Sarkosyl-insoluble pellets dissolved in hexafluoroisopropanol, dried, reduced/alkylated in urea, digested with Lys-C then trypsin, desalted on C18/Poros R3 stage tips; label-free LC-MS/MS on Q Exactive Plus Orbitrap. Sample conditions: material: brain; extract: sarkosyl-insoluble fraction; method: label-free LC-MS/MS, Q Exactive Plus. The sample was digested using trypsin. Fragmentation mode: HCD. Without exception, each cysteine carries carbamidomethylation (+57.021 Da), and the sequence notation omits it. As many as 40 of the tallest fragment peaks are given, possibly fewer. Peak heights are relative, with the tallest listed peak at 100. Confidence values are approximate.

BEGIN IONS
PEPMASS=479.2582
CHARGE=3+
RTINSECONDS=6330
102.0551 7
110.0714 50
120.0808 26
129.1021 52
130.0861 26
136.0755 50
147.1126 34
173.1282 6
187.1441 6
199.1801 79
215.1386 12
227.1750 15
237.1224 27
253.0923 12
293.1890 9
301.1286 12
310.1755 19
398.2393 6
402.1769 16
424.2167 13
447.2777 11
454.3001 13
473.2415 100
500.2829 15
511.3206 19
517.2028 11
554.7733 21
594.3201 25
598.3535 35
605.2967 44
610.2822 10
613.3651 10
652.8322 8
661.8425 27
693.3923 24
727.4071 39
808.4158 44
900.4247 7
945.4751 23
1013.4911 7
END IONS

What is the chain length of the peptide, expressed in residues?
The peptide is 12 residues long.

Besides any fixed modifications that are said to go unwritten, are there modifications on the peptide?
The answer is no.

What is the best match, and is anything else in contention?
{"ILTYHDVGLNYK": 0.99}

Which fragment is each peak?
immonium H 110.07; y1-18 129.10; y1-17 130.09; immonium Y 136.08; y1 147.11; int. LT-28 187.14; a2 199.18; int. LT 215.14; b2 227.18; int. HD 253.09; int. YH 301.13; y2 310.18; int. TYH 402.18; y3 424.22; y8^2 473.24; int. TYHD 517.20; y9^2 554.77; y5 594.32; y10^2 605.30; y11-18^2 652.83; y11^2 661.84; y6 693.39; y7 808.42; y8 945.48